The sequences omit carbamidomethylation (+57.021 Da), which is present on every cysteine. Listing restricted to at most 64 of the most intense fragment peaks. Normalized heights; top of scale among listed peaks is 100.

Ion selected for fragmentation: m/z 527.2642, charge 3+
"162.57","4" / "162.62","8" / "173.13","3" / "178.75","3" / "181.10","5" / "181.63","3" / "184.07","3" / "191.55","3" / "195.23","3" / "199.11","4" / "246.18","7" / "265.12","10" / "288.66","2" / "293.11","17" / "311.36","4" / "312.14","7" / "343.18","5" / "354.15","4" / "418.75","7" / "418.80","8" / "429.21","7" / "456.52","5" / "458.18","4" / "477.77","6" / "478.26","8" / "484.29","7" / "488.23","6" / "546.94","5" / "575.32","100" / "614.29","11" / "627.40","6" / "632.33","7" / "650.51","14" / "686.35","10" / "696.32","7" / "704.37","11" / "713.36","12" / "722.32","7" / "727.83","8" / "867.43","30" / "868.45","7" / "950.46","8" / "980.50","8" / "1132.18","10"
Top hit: DNKQAGVYEPTMVK
Confidence in the match: 0.90
Modifications: none
Theoretical neutral mass: 1578.7712 Da
Precursor mass error: -0.3 ppm
Bond coverage: 5 of 13
Measured neutral mass: 1578.771 Da
Residues whose order the peaks leave open: D1-G6, P10-M12, V13-K14
Peak annotations:
"162.57","4" "none" / "162.62","8" "none" / "173.13","3" "none" / "178.75","3" "none" / "181.10","5" "internal PT-18" / "181.63","3" "none" / "184.07","3" "none" / "191.55","3" "none" / "195.23","3" "none" / "199.11","4" "internal PT" / "246.18","7" "y2" / "265.12","10" "internal YE-28" / "288.66","2" "none" / "293.11","17" "internal YE" / "311.36","4" "none" / "312.14","7" "none" / "343.18","5" "none" / "354.15","4" "none" / "418.75","7" "none" / "418.80","8" "none" / "429.21","7" "internal PTMV" / "456.52","5" "none" / "458.18","4" "none" / "477.77","6" "none" / "478.26","8" "none" / "484.29","7" "none" / "488.23","6" "none" / "546.94","5" "none" / "575.32","100" "y5" / "614.29","11" "b6" / "627.40","6" "none" / "632.33","7" "none" / "650.51","14" "none" / "686.35","10" "y6-18" / "696.32","7" "b7-17" / "704.37","11" "y6" / "713.36","12" "b7" / "722.32","7" "none" / "727.83","8" "none" / "867.43","30" "y7" / "868.45","7" "none" / "950.46","8" "none" / "980.50","8" "none" / "1132.18","10" "none"

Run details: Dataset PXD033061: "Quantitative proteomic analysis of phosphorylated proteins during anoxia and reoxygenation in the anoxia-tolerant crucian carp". Organism(s): Carassius carassius. The sample: material: brain; extract: phosphopeptides (TiO2 enrichment). Proteolytic enzyme: trypsin. Instrument | Q Exactive.